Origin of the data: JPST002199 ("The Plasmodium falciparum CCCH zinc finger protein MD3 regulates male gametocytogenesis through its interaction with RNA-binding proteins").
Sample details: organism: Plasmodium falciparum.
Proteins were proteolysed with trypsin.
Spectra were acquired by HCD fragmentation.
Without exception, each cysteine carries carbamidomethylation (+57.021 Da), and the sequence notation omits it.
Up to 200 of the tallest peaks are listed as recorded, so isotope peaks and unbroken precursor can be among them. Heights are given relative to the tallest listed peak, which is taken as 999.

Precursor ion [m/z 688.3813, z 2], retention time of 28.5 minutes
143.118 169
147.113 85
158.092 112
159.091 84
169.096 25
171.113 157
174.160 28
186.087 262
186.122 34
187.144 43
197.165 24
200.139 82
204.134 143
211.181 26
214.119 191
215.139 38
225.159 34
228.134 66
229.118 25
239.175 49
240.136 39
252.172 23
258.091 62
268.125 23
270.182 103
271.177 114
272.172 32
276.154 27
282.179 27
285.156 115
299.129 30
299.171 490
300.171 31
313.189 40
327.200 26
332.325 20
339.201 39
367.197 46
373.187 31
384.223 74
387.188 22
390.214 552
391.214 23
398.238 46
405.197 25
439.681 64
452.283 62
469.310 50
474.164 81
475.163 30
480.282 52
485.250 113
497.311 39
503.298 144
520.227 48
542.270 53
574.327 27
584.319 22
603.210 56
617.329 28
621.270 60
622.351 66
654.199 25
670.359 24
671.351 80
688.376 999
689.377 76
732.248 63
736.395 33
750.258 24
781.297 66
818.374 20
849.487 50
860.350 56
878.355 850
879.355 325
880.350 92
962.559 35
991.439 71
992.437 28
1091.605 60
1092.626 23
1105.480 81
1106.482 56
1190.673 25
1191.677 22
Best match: NAVELLNPSKYK
How sure: probable
Also possible: none
Formula: C62H102N16O19; Theoretical neutral mass: 1374.7507 Da; Precursor mass error: -1.9 ppm; Share of listed intensity explained: 24%; Bond coverage: 7 of 11; Precursor neutral mass: 1374.748 Da; Residues whose order the peaks leave open: N1-A2, P8-Y11
Ions assigned: 147.113 is y1, 622.351 is y5, 736.395 is y6, 849.487 is y7, 962.559 is y8, 1091.605 is y9, 1190.673 is y10, 186.087 is b2, 285.156 is b3, 268.125 is b3-NH3, 158.092 is a2, 688.376 is p 2+, 1191.677 is y10 M+1